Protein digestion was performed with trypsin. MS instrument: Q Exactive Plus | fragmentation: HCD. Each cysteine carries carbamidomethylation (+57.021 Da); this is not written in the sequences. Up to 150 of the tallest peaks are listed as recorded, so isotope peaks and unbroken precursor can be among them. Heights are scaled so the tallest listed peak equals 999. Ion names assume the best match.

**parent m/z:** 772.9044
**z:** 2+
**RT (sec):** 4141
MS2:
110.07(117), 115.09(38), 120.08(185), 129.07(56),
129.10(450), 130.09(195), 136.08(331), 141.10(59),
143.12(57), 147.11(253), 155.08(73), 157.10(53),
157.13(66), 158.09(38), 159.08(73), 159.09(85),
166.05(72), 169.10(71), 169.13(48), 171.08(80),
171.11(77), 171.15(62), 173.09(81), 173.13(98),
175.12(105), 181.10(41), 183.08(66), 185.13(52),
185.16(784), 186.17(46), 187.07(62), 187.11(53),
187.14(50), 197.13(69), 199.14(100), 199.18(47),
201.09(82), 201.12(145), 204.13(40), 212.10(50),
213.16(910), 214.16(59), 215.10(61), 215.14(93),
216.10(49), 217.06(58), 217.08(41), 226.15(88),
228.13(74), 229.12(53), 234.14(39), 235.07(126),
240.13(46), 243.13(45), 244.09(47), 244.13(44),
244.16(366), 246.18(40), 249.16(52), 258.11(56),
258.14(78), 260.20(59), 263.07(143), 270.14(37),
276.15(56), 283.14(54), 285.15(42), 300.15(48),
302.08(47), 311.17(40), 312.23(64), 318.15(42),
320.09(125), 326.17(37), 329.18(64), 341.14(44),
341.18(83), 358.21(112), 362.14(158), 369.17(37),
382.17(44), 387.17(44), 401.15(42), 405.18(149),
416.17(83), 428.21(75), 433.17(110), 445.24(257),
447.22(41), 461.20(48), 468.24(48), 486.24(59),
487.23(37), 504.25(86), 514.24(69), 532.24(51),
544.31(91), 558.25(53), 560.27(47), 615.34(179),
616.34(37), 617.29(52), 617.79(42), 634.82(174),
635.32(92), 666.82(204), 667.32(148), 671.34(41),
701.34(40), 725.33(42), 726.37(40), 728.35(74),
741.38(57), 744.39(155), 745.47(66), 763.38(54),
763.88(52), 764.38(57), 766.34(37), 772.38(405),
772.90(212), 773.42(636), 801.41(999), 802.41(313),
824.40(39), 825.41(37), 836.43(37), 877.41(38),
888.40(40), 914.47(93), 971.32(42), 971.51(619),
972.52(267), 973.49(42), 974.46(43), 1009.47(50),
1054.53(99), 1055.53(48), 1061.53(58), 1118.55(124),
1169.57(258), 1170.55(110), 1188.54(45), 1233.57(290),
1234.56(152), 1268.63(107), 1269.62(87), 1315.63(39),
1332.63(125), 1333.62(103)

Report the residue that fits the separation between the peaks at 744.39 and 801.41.
gap=57.02; residue=glycine (G); residue mass=57.02

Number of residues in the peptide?
The peptide is 15 residues long.

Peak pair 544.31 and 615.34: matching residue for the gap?
The gap comes to 71.03. The residue that fits is alanine (A), residue mass 71.04.

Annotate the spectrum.
m/z 147.11: y1 +K
m/z 244.16: y2 +P
m/z 358.21: y3 +N
m/z 445.24: y4 +S
m/z 544.31: y5 +V
m/z 615.34: y6 +A
m/z 971.51: y10
m/z 1118.55: y11 +M(ox)
m/z 1233.57: y12 +N(deam)
m/z 617.29: y12++
m/z 1332.63: y13 +V
m/z 666.82: y13++
m/z 213.16: b2 +IV
m/z 312.23: b3 +V
m/z 744.39: b7
m/z 801.41: b8 +G
m/z 129.10: y1-H2O
m/z 130.09: y1-NH3
m/z 226.15: y2-H2O
m/z 341.18: y3-NH3
m/z 428.21: y4-NH3
m/z 1315.63: y13-NH3
m/z 634.82: y13-CH4SO++
m/z 1169.57: b12-H2O
m/z 1170.55: b12-NH3
m/z 185.16: a2
m/z 773.42: a8
m/z 764.38: prec-NH3++
m/z 772.90: prec++
m/z 143.12: int. GI-CO
m/z 159.08: int. GE-CO
m/z 169.10: int. VS-H2O
m/z 171.11: int. GI
m/z 171.15: int. VV-CO
m/z 173.09: int. EA-CO
m/z 183.08: int. EA-H2O
m/z 187.07: int. GE
m/z 187.11: int. VS
m/z 199.14: int. VV
m/z 201.09: int. EA
m/z 212.10: int. NP
m/z 215.10: int. VN(deam)
m/z 228.13: int. GIG
m/z 235.07: int. N(deam)M(ox)-CO
m/z 240.13: int. AVS-H2O
m/z 258.11: int. GEA
m/z 258.14: int. AVS
m/z 263.07: int. N(deam)M(ox)
m/z 300.15: int. IGE
m/z 318.15: int. M(ox)GI
m/z 320.09: int. N(deam)M(ox)G
m/z 362.14: int. VN(deam)M(ox)
m/z 433.17: int. N(deam)M(ox)GI
m/z 461.20: int. VVN(deam)M(ox)
m/z 186.17: a2 13C
m/z 214.16: b2 13C
m/z 617.79: y12++ 13C
m/z 635.32: y13-CH4SO++ 13C
m/z 667.32: y13++ 13C
m/z 802.41: b8 13C

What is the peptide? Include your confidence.
IVVN(deam)M(ox)GIGEAVSNPK, probability 0.99

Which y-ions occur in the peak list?
y1, y2, y3, y4, y5, y6, y10, y11, y12 and y13.

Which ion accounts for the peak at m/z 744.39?
m/z 744.39 is identified as b7, representing the first 7 residues (IVVNMGI), charge 1+.

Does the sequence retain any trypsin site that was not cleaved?
Count: 0.